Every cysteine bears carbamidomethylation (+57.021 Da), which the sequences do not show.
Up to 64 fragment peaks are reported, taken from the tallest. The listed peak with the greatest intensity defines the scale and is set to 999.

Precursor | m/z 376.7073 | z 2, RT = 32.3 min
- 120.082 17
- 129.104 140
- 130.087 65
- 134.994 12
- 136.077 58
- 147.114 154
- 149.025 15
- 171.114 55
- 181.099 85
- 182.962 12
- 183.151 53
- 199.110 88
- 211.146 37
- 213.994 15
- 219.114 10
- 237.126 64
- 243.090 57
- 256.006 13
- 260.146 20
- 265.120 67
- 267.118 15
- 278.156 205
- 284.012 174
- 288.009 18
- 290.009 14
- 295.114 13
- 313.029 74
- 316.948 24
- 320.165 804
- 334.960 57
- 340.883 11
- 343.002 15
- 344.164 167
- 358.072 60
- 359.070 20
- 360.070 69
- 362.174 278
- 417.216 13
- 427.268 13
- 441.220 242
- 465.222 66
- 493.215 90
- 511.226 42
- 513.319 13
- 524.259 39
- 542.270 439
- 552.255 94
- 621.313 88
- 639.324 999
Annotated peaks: y1 +K (147.11); y2 +M (278.16); y3 +Y (441.22); y4 +T (542.27); y5 +P (639.32); y5(2+) (320.17); b2 +IP (211.15); y1-H2O (129.10); y1-NH3 (130.09); y2-H2O (260.15); y4-H2O (524.26); y5-H2O (621.31); a2 (183.15); internal PT-CO (171.11); internal PT-H2O (181.10); internal PT (199.11); internal TY-CO (237.13); internal TY (265.12); internal YM-CO (267.12); internal YM (295.11); internal PTY-H2O (344.16); internal PTY (362.17); internal PTYM (493.22); immonium Y (136.08)
Leading candidate: IPTYMK (confidence 0.90); LPTYMK (confidence 0.10)
Modified residues: none | Matched intensity: 82% | Measured neutral mass: 751.400 Da

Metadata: Biological source: Homo sapiens. Peptide fragmentation: HCD.